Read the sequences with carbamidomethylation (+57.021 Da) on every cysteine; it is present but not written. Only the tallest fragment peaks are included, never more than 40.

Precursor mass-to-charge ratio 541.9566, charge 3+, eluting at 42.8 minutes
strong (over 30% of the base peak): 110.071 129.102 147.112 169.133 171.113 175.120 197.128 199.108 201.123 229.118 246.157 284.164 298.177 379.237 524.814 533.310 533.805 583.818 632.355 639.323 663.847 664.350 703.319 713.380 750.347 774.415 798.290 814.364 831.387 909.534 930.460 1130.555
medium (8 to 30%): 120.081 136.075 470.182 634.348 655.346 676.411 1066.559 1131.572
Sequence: TPVPVSLVQSM(+15.99)GQHK, probability 0.99
Modifications: oxidation on M11 | Chemical formula: C70H118N20O22S | Mass error: +1.8 ppm | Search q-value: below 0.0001 | Source protein: Uncharacterized protein (TGME49_266435, S8G7E2) | Protein's organism: Toxoplasma gondii | Order taken from the database: T1-P2, P4-V5, S6-L7, S10-H14
What each peak is: 110.071 -> imm(H), 129.102 -> y1-H2O, 147.112 -> y1, 171.113 -> a2, 199.108 -> b2, 298.177 -> b3, 470.182 -> M(+15.99)GQH internal, 639.323 -> y6-CH4SO, 663.847 -> y12 2+, 664.350 -> y12 2+ 13C, 676.411 -> b7-H2O, 703.319 -> y6, 713.380 -> y13 2+, 814.364 -> y7-NH3, 831.387 -> y7, 930.460 -> y8, 1066.559 -> y10-CH4SO, 1130.555 -> y10

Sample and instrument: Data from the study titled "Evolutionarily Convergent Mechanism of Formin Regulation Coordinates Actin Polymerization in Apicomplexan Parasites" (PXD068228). Source organism: Toxoplasma gondii ME49. Sample conditions: strain: ME49; extract: in-gel tryptic digest. Proteins were digested with trypsin. Spectra were acquired on Orbitrap Eclipse.